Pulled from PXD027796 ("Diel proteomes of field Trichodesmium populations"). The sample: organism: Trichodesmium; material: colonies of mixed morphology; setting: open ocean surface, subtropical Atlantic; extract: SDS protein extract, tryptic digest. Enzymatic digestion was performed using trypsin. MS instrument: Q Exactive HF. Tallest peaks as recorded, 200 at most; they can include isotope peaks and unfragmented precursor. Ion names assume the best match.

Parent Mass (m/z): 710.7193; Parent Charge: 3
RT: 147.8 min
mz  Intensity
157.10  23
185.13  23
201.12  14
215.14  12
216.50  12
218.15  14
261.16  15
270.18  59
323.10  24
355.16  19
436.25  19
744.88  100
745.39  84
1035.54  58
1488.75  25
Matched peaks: y2 +AK 218.15, y4 +AF 436.25, y9 1035.54, y13 1488.75, y13²⁺ 744.88, b2 +GV 157.10, b3 +L 270.18, y2-NH3 201.12, int. LA 185.13, int. LT 215.14, int. PEQ 355.16, y13²⁺ iso1 745.39
Candidates: {"GVLASLTPEQVNEDKIAFAK": 0.90}
Mods: none | Formula: C95H156N24O31 | Mass error: -0.4 ppm | Explained intensity: 90% | Cleavages seen: 6 of 19 | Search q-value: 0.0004 | Neutral mass: 2129.136 Da